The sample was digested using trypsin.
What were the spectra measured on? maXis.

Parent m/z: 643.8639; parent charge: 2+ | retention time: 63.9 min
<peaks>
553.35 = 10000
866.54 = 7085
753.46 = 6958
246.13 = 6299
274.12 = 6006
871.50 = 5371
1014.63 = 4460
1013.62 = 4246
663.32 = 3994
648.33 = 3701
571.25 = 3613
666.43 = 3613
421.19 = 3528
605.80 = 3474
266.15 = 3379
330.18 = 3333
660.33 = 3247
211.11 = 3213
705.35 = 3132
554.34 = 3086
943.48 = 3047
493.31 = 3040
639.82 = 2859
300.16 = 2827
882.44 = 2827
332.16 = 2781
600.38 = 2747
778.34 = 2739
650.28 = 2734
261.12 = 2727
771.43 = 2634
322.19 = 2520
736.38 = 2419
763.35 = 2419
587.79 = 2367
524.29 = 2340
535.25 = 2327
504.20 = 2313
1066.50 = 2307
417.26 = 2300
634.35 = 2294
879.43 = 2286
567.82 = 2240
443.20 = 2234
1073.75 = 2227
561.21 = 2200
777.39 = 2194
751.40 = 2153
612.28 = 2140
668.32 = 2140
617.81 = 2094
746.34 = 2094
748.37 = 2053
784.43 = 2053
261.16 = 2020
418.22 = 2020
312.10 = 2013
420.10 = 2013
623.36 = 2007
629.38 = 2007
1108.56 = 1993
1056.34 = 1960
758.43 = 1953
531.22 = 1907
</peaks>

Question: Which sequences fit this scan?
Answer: SWFLSLPPALR (99%)

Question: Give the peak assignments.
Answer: 553.35 [y5]; 866.54 [y8]; 753.46 [y7]; 246.13 [a2]; 274.12 [b2]; 1014.63 [y9 M+1]; 1013.62 [y9]; 666.43 [y6]; 421.19 [b3]; 266.15 [internal-PPA]

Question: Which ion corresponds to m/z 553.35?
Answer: The peak at m/z 553.35 belongs to y5, i.e. the last 5 residues (PPALR), charge 1+.

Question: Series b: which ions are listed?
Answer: b2 and b3.